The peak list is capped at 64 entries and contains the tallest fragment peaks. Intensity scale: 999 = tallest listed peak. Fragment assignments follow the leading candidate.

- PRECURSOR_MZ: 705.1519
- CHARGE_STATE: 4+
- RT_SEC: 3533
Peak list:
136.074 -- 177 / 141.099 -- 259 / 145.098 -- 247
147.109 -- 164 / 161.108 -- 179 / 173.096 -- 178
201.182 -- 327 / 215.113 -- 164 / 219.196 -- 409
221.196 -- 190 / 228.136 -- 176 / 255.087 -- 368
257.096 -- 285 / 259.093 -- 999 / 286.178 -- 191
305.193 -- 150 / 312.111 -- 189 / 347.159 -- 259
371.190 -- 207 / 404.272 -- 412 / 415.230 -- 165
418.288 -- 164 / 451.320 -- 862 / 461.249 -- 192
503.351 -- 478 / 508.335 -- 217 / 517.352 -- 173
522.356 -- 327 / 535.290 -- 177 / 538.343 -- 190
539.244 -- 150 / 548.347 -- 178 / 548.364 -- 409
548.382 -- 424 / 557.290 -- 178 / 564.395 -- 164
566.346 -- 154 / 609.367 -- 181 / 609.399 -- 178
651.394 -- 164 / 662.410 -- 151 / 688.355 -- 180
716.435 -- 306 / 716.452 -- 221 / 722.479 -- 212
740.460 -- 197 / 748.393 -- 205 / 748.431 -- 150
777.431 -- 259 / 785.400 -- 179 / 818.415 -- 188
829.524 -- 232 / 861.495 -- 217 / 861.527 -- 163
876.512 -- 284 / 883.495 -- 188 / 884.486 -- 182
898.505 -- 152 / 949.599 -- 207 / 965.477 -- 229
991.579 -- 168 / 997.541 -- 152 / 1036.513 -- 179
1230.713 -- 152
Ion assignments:
- 145.10: a2
- 286.18: b3
- 451.32: y1
- 548.36: y2
- 566.35: y8²⁺
- 662.41: y3
- 777.43: y4
- 876.51: y5
Candidate: TALVDAASVSLLLTTTEAAIVDNPK[iTRAQ8plex], 90%
Mods: an iTRAQ 8-plex tag on K25; Mass error: +3.4 ppm; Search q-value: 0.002; Neutral mass: 2816.578 Da; Residues whose order the peaks leave open: T1-L3, V4-E17, A18-I20

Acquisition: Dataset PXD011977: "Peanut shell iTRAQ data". Material from Arachis hypogaea was analysed. Conditions of this sample: run type: fraction series; material: shell; extract: high-pH reversed-phase peptide fraction; itraq channels: mixed treatment conditions. Proteins were subjected to digestion with trypsin. These spectra were measured on TripleTOF 5600.